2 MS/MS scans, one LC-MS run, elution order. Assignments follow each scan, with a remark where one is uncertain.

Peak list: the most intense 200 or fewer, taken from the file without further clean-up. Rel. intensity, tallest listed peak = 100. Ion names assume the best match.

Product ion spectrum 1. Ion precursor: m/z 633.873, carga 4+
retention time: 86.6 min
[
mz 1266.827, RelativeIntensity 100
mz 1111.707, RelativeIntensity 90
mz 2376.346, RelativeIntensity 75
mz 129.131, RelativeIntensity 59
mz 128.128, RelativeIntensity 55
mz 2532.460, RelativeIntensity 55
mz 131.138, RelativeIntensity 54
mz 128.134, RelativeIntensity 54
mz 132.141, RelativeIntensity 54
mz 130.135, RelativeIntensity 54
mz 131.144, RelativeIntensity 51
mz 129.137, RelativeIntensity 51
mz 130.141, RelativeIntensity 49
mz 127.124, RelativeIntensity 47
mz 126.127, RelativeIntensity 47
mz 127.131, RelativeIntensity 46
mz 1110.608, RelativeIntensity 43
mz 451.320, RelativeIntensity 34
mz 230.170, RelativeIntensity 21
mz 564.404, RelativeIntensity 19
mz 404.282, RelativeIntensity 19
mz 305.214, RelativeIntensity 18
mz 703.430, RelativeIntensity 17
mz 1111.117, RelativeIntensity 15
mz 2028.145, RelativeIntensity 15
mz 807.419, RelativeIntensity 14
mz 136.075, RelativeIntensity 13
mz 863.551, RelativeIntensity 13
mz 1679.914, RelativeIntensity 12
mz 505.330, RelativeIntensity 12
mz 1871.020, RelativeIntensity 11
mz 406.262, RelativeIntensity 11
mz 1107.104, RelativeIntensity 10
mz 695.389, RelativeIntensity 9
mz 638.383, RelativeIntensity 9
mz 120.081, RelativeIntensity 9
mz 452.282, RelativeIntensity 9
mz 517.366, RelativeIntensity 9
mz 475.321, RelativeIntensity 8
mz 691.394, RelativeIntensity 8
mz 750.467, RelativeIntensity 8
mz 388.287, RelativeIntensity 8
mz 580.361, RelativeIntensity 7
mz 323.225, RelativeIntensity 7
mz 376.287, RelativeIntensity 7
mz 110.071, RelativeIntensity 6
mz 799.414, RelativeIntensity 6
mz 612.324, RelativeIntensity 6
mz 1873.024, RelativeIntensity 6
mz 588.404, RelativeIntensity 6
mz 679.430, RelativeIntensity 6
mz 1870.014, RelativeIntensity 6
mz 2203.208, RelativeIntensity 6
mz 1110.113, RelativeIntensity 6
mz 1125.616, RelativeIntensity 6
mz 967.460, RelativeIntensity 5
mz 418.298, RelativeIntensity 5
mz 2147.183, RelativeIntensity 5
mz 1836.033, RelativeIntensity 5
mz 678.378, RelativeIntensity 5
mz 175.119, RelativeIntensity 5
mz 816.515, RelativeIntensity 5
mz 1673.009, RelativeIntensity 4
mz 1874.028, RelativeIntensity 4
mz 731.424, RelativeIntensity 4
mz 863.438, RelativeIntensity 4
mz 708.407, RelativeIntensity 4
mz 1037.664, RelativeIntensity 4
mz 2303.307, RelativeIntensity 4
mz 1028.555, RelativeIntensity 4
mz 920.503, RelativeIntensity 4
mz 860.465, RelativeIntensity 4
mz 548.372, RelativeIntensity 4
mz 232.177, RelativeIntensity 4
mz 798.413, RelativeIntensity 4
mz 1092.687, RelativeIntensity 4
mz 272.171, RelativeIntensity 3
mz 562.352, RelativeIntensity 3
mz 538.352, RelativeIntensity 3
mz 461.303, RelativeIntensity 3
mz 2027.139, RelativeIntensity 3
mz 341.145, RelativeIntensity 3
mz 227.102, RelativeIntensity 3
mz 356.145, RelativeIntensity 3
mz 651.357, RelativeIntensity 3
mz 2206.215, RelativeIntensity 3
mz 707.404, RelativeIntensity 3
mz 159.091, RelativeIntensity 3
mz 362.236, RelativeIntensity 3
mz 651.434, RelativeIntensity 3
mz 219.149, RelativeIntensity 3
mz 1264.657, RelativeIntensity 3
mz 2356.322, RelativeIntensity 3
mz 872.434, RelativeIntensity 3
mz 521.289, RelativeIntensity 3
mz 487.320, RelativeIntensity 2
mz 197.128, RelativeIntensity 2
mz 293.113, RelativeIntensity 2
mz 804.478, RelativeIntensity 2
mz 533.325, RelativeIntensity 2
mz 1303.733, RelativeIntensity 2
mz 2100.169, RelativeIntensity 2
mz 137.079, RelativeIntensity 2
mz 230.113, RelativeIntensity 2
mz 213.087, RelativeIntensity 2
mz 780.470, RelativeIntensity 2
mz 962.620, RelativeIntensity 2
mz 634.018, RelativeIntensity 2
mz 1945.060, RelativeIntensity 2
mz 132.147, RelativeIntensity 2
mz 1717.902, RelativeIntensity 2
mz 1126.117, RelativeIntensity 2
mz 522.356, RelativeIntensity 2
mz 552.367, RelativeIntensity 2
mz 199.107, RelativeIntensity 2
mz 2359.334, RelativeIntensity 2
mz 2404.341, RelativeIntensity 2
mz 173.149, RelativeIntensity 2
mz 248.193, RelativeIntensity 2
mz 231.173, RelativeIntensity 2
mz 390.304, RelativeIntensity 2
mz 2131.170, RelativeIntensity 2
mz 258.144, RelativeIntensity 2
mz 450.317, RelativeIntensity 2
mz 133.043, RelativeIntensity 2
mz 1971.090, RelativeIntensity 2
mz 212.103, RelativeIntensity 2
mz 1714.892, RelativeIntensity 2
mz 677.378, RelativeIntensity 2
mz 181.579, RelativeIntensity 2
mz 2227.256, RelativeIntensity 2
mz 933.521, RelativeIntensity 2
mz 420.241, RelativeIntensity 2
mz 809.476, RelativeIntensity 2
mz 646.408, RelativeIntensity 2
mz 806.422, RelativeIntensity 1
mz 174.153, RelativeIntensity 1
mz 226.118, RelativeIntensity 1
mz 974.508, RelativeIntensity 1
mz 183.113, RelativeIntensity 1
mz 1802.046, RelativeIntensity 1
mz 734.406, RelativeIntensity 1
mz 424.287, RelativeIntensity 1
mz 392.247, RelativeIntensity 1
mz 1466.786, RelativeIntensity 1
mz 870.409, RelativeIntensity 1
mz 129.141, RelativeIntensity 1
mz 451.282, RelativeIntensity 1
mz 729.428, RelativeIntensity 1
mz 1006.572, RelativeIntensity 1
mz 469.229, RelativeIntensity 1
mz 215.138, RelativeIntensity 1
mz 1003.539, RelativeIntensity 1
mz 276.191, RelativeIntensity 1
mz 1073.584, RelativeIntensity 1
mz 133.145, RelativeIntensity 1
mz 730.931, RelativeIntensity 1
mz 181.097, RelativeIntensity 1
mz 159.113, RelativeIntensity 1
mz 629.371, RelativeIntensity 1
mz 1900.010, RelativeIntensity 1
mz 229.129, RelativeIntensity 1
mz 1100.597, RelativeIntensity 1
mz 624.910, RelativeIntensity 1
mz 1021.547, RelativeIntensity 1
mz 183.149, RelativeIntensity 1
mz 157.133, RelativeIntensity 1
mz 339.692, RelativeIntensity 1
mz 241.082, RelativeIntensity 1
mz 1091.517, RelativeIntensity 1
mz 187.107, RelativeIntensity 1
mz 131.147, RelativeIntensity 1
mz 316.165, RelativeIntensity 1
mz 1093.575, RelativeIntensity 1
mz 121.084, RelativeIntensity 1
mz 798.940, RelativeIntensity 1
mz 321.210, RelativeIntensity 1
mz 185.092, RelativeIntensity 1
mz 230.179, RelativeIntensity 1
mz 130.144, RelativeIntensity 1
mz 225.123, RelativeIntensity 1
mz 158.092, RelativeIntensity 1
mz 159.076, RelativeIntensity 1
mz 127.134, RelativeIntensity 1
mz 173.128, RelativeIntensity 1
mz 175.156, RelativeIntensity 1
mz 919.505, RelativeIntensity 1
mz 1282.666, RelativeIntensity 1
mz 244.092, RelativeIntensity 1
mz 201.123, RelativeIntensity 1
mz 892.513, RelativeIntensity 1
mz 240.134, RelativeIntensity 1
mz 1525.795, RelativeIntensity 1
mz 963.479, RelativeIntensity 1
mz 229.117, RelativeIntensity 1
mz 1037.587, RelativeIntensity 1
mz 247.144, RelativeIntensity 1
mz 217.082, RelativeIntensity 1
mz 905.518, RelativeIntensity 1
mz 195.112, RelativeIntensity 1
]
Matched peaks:
mz,ion
129.13,reporter
128.13,reporter
2532.46,prec
131.14,reporter
128.13,reporter
132.14,reporter
130.14,reporter
131.14,reporter
129.14,reporter
130.14,reporter
127.12,reporter
126.13,reporter
127.13,reporter
451.32,y1
305.21,tag ion
703.43,a4
2028.15,y12
505.33,b2
406.26,b1
1673.01,y9
731.42,b4
1028.56,y6
860.47,b5
538.35,y2
651.43,y3
487.32,b2-H2O
780.47,y4
132.15,reporter
1802.05,y10
129.14,reporter
133.15,reporter
730.93,y7++
629.37,prec-H2O++++
131.15,reporter
130.14,reporter
127.13,reporter
Putative peptide: [+304.2071]-TVPEELVK[+304.2071]PEELSK[+304.2071] and a sodium ion in place of a proton (+21.982 Da), position not fixed by the fragments (confidence 40%); alternatively none of these (confidence 60%)
Precursor neutral mass: 2531.463 Da

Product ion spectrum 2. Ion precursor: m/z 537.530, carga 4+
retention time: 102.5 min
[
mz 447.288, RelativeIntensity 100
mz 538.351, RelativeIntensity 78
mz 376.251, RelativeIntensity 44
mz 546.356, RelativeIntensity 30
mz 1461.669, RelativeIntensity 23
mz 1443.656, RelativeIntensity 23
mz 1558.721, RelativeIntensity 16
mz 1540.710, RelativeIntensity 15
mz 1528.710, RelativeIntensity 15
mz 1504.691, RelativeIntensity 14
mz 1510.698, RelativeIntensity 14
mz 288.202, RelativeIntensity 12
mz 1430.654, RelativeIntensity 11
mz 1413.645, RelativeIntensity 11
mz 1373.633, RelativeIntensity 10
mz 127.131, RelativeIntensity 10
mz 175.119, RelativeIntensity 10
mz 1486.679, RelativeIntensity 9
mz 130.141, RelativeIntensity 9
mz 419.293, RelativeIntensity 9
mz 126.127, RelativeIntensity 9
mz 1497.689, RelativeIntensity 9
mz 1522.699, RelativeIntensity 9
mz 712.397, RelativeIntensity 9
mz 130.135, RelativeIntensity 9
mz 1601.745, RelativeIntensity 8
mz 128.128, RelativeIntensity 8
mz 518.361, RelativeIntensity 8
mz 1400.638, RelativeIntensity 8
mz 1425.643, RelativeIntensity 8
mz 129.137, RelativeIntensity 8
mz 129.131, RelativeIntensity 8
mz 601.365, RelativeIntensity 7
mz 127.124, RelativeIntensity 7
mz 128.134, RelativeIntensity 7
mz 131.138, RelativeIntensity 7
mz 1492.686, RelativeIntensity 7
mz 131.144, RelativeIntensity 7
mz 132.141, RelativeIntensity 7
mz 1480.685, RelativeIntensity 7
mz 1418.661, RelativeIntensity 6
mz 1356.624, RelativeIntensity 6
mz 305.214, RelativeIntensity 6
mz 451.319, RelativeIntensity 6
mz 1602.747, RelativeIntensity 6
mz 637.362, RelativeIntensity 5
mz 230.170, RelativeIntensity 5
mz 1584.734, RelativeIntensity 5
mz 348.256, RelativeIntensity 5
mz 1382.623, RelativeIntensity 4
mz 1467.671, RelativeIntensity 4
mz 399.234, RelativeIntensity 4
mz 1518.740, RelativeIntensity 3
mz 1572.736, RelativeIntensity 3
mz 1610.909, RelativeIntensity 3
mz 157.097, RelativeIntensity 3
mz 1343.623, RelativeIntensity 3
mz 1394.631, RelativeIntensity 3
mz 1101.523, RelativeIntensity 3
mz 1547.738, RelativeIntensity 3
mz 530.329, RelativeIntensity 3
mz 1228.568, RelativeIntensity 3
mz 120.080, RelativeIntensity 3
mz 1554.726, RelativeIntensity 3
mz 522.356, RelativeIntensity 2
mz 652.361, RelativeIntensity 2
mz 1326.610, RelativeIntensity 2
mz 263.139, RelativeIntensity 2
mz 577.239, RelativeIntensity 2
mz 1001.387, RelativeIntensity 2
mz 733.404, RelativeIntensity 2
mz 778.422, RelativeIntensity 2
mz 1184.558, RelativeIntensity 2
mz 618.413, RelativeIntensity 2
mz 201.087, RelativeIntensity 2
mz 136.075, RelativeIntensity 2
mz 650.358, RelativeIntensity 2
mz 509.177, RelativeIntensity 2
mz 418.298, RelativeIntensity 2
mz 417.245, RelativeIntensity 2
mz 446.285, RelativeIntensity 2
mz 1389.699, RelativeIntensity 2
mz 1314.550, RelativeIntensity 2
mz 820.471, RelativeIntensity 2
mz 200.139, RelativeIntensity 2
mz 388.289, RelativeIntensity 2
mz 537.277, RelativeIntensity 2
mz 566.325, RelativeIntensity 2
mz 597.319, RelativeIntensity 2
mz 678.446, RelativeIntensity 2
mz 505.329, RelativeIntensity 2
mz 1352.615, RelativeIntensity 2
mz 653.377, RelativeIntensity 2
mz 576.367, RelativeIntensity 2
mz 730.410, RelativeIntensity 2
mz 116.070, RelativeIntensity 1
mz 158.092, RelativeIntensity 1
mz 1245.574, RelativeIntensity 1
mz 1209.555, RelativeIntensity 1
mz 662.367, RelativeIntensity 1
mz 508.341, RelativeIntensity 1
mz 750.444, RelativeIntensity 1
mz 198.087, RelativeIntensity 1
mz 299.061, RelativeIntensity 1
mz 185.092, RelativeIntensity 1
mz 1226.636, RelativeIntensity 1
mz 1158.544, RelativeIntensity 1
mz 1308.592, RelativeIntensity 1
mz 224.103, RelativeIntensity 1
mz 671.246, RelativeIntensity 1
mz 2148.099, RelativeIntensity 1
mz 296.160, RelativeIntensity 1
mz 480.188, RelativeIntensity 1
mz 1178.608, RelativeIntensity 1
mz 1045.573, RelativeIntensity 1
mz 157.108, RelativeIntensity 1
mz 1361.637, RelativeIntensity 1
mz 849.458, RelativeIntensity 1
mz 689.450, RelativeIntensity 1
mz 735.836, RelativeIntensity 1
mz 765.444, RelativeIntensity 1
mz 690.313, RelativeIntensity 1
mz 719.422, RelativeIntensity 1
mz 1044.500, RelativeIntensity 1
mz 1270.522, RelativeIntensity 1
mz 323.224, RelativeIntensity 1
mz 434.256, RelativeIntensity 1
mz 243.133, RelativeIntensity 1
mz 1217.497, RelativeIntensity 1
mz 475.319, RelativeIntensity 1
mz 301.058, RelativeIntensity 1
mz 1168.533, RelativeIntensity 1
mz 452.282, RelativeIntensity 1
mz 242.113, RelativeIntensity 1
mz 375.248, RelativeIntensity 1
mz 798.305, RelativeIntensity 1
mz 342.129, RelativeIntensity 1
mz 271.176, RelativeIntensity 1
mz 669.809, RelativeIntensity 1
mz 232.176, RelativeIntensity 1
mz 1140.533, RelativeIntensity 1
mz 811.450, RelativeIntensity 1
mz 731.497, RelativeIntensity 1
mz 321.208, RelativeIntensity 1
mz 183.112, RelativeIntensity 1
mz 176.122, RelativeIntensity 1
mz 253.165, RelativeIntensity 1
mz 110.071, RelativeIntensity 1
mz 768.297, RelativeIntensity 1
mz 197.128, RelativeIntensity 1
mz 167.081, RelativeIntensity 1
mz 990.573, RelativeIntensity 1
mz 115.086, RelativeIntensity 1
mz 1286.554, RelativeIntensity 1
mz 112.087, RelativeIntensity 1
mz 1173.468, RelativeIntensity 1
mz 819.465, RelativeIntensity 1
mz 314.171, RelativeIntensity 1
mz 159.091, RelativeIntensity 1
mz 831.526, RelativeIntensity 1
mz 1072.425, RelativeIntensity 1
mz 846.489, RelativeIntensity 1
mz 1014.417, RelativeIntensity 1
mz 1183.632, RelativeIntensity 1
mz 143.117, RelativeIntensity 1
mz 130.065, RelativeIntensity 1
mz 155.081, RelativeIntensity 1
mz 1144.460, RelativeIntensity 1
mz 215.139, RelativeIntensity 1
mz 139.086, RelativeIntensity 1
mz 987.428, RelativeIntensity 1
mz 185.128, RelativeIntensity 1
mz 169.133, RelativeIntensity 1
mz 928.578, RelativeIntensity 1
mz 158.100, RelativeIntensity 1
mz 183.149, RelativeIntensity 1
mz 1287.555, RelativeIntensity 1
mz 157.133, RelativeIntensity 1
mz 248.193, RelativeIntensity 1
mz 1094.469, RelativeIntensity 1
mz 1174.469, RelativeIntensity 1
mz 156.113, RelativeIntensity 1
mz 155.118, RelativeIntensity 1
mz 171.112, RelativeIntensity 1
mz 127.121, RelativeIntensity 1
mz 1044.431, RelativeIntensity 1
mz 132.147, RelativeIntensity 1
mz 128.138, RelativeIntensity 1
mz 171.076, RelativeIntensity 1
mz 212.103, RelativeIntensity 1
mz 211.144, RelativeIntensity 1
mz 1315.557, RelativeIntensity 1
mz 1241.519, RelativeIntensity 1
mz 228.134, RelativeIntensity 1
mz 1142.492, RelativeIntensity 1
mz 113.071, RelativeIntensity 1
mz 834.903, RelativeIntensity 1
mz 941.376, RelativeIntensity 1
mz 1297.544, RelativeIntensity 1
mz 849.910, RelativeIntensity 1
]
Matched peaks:
mz,ion
447.29,b2
376.25,b1
546.36,b3
1504.69,y14
288.20,y2
127.13,reporter
175.12,y1
1486.68,y14-H2O
130.14,reporter
419.29,a2
126.13,reporter
130.14,reporter
1601.75,y15
128.13,reporter
518.36,a3
1400.64,y13-NH3
129.14,reporter
129.13,reporter
601.37,y5
127.12,reporter
128.13,reporter
131.14,reporter
131.14,reporter
132.14,reporter
305.21,tag ion
1602.75,y15 M+1
348.26,a1
399.23,y3-H2O
157.10,internal-PS-CO
1343.62,y12-NH3
1101.52,y9
530.33,y4
1184.56,y10-H2O
136.08,immonium Y
417.25,y3
158.09,y1-NH3
185.09,internal-PS
224.10,internal-PSG-H2O
296.16,internal-ALE-H2O
157.11,y1-H2O
1044.50,y8
243.13,internal-LE
242.11,internal-PSG
271.18,y2-NH3
176.12,y1 M+1
197.13,internal-VP
167.08,internal-PS-H2O
112.09,immonium R-NH3
314.17,internal-ALE
143.12,internal-AV-CO
215.14,internal-LE-CO
185.13,internal-AL
169.13,internal-VP-CO
157.13,internal-AL-CO
171.11,internal-AV
127.12,reporter
132.15,reporter
128.14,reporter
Putative peptide: [+304.2071]-AAVPSGASTGIYEALELR with a calcium ion in place of two protons (+37.947 Da); the site is not settled (confidence 90%)
Precursor neutral mass: 2146.091 Da

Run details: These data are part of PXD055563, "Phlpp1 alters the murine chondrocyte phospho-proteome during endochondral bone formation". The specimen is from Mus musculus. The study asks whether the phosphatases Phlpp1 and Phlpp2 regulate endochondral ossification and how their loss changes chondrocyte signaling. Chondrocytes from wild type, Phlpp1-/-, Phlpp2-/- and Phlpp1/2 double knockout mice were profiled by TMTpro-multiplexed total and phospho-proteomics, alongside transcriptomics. Conditions of this sample: material: chondrocytes; extract: total protein (unenriched); fraction: 02. The protease here was trypsin. The instrument was Orbitrap Fusion Lumos.